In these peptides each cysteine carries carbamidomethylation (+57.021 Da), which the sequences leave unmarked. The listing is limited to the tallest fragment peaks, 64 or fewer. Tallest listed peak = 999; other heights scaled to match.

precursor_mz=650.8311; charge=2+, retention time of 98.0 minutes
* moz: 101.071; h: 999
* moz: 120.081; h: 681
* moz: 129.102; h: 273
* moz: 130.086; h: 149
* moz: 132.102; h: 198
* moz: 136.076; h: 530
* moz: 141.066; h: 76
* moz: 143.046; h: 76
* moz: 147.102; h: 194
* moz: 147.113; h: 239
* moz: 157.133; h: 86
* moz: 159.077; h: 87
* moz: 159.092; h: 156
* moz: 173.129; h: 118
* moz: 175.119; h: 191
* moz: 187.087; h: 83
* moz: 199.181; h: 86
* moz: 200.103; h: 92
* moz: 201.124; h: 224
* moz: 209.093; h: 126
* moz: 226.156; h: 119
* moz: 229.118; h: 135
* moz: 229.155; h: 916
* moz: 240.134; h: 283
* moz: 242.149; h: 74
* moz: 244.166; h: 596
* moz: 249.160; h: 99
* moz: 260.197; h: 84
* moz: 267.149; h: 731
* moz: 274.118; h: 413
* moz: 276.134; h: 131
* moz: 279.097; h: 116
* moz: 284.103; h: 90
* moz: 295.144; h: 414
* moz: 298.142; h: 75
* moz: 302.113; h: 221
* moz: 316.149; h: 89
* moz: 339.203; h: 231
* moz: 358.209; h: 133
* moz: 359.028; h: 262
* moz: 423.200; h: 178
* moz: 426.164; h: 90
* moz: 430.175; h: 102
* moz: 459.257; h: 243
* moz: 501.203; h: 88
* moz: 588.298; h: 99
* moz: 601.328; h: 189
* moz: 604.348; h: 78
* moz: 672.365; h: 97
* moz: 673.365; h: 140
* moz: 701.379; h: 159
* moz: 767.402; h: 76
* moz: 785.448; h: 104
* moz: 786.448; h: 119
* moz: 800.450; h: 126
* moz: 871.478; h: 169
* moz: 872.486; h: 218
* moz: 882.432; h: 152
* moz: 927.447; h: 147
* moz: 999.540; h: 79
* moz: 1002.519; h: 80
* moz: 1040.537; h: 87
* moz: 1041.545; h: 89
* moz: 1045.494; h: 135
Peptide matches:
* DWQAVLESQPK | 99%
PTMs: none
Monoisotopic mass: 1299.6459 Da
Intensity explained: 33%
Backbone bonds with an ion: 8 of 10
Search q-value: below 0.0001
Organism: Chlamydomonas reinhardtii
Measured neutral mass: 1299.648 Da
Annotated peaks: 101.071 -> imm(Q), 244.166 -> y2, 274.118 -> a2, 129.102 -> y1-H2O, 459.257 -> y4, 147.113 -> y1, 302.113 -> b2, 871.478 -> y8, 701.379 -> y6, 159.092 -> imm(W), 130.086 -> y1-NH3, 800.450 -> y7, 226.156 -> y2-H2O, 430.175 -> b3, 588.298 -> y5, 284.103 -> b2-H2O, 501.203 -> b4, 999.540 -> y9
Further peaks fit a co-eluting peptide: GTVYDYFVNPK/2 at m/z 651.82, with 159.077 -> b2, 358.209 -> y3, 604.348 -> y5, 767.402 -> y6, 882.432 -> y7, 1045.494 -> y8

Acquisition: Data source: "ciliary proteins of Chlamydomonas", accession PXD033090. The analysed material came from Chlamydomonas reinhardtii. Sample conditions: strain: 21gr (CC-1690, mt+); genotype: wild type; material: cilia. Proteins were subjected to digestion with trypsin. Instrument = Q Exactive HF; fragmentation = HCD.